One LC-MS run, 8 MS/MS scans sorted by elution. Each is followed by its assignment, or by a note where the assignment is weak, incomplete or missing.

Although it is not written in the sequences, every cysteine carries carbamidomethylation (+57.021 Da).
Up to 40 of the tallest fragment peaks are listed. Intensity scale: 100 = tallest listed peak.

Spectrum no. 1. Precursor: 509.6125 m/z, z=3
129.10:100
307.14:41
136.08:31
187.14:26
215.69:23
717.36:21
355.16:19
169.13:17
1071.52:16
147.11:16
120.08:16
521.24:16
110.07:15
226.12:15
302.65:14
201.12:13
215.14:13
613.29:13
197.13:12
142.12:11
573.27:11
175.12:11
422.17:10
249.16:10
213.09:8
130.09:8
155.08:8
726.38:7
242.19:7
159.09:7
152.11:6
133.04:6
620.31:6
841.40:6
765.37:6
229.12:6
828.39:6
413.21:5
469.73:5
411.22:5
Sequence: unassigned

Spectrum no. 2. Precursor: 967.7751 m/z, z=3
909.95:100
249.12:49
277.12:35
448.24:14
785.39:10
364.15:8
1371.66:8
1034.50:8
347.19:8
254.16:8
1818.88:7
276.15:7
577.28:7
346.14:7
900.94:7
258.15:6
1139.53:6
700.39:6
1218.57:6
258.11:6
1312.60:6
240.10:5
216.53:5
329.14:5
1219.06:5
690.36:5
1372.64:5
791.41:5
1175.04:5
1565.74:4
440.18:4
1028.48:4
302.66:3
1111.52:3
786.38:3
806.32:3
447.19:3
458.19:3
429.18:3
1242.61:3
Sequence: no reliable match
Several fragments fit a peptide of similar m/z: FESTSAEQSDPRPTAFDNETLETAEK, 3+, precursor 967.44. Ions: 276.15 is y2, 277.12 is b2, 347.19 is y3, 364.15 is b3, 448.24 is y4, 577.28 is y5, 690.36 is y6, 791.41 is y7, 1034.50 is y9, 1565.74 is y14, 1818.88 is y16

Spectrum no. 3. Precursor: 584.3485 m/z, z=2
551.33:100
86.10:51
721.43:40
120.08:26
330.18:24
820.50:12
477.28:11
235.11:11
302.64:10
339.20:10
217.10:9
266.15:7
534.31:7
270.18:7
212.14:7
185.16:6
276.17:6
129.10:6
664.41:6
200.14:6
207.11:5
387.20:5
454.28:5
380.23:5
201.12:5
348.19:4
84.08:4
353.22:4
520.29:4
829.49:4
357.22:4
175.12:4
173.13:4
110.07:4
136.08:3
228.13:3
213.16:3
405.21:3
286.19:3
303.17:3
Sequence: not identified

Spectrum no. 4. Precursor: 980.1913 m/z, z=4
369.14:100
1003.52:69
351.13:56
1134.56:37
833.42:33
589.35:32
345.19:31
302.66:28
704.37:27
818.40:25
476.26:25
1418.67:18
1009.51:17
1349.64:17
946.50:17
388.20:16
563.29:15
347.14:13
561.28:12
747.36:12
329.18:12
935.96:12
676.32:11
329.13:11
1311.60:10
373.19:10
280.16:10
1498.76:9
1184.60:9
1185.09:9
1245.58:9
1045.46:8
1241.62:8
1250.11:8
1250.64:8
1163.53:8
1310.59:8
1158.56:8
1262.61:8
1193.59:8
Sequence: unknown

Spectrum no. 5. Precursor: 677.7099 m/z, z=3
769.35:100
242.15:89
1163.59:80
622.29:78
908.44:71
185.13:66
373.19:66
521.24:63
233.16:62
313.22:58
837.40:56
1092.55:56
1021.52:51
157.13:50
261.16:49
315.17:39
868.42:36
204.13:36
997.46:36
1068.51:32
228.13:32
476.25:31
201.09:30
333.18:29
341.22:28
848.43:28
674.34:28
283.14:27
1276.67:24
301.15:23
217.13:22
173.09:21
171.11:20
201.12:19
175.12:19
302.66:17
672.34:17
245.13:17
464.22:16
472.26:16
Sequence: no confident match

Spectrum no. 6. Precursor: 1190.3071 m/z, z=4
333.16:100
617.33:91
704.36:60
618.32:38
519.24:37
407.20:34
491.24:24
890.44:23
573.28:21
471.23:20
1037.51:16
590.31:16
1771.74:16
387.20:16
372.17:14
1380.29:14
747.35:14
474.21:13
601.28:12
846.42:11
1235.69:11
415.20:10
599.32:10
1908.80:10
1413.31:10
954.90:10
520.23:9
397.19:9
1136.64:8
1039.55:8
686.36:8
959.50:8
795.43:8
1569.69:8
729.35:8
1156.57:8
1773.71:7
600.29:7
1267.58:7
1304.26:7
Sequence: unidentified

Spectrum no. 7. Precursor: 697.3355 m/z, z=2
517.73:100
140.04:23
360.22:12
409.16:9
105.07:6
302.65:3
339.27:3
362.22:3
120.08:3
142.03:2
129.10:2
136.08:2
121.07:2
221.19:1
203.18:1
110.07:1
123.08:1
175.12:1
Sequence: unidentified

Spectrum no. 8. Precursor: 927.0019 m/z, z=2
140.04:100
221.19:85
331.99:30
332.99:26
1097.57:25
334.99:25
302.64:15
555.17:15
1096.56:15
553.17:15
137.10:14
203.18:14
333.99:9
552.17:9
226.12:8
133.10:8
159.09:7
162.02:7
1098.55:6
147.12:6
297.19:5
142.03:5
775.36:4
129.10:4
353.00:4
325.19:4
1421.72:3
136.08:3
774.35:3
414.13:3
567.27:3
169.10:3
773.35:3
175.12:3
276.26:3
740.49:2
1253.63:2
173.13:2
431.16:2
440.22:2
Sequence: no confident match

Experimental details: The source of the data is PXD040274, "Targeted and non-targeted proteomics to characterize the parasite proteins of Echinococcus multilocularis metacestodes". organism=Echinococcus multilocularis. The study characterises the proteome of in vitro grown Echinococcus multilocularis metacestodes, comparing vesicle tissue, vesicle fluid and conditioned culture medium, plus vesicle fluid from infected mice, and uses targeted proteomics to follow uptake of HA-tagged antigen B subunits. The sample: material: metacestode vesicle tissue; method: nanoLC C18, Q Exactive, data-dependent label-free. Digestion of the proteins employed trypsin. The fragments were produced by HCD.